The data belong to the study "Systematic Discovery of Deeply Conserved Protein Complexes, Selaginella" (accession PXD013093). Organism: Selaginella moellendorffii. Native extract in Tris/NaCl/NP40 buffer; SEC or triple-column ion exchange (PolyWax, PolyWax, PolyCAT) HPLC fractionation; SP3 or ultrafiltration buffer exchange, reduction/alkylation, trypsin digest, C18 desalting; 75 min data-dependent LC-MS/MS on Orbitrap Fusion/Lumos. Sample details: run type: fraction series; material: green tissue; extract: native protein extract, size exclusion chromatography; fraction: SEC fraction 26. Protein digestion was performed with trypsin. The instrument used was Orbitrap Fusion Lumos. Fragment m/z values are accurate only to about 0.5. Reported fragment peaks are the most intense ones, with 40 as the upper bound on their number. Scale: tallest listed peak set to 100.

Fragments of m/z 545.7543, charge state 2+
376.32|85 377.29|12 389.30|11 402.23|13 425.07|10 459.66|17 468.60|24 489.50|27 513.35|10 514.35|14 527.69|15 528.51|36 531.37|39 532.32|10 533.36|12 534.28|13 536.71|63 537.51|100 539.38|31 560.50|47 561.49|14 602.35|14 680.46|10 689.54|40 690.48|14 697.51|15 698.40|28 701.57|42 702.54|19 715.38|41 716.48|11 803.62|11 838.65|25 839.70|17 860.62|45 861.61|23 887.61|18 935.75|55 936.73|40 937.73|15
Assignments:
376.32: y4
536.71: prec-H2O++
560.50: y6
860.62: y9
715.38: b7
689.54: y7
531.37: b5
698.40: b7-NH3
489.50: y5
861.61: y9 isotope
887.61: b9
697.51: b7-H2O
690.48: y7 isotope
602.35: b6
561.49: y6 isotope
514.35: b5-NH3
402.23: b4
377.29: y4 isotope
803.62: y8
716.48: b7 isotope
513.35: b5-H2O
532.32: b5 isotope
Ranking: {"DDGNEAITAGK": "99%"}
Modifications: none | Chemical formula: C43H71N13O20 | Calculated monoisotopic mass: 1089.4938 Da | Precursor error: +0.2 ppm | Explained intensity: 55% | Bonds covered: 7 of 10 | Protein's organism: Selaginella moellendorffii | Measured neutral mass: 1089.494 Da